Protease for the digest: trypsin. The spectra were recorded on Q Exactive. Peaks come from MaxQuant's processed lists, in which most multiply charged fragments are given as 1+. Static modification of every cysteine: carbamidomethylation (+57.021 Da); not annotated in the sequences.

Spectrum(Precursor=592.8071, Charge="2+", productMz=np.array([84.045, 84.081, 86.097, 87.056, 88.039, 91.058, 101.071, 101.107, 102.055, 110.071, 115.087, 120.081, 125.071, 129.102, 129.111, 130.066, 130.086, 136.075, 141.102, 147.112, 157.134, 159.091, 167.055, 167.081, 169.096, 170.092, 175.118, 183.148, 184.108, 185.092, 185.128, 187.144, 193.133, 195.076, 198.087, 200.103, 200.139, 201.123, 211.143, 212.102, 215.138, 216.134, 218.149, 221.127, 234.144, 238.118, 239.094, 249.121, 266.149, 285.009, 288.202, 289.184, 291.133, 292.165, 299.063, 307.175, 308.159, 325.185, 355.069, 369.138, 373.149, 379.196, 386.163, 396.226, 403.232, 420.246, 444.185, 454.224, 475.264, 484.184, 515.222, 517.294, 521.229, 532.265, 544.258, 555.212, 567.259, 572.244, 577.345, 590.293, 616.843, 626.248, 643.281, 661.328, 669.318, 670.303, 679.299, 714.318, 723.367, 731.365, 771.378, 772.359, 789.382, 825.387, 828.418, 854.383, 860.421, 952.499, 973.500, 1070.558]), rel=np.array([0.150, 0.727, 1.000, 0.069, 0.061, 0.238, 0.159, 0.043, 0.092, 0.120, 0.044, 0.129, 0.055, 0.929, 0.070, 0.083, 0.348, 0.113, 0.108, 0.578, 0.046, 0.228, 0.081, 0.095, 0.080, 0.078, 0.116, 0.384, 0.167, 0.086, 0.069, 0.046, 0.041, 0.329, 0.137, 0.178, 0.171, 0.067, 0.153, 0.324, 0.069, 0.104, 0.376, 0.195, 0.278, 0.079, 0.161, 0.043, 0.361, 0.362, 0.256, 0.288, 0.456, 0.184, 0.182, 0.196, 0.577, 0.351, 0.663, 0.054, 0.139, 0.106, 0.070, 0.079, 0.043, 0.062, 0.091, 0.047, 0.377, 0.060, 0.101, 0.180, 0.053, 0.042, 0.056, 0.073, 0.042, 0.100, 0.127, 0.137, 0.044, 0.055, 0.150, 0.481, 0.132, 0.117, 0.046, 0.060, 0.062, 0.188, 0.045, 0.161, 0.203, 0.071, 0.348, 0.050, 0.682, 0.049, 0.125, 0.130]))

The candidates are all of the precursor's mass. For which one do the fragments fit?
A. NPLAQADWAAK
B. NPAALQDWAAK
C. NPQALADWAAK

A (NPLAQADWAAK). Matches among the b and y ions: 13 for A, 8 for B and 9 for C.

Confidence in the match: confident, 99%
Peak annotations: 84.045: immonium Q-NH3, 84.081: immonium K-NH3, 86.097: immonium L/I, 87.056: a1, 88.039: immonium D, 101.071: immonium Q, 101.107: immonium K, 129.102: y1-H2O, 130.086: y1-NH3, 147.112: y1, 157.134: int(LA-CO), 159.091: immonium W, 183.148: int(PL-CO), 184.108: a2, 185.128: int(LA), 195.076: b2-NH3, 200.103: int(AQ), 200.139: y2-H2O, 201.123: y2-NH3, 211.143: int(PL), 212.102: b2, 218.149: y2, 289.184: y3, 307.175: b3-H2O, 308.159: b3-NH3, 325.185: b3, 373.149: int(ADW), 379.196: b4-NH3, 386.163: int(AQAD), 396.226: b4, 444.185: int(ADWA), 475.264: y4, 590.293: y5, 661.328: y6, 771.378: y7-H2O, 772.359: y7-NH3, 789.382: y7, 860.421: y8, 973.500: y9, 1070.558: y10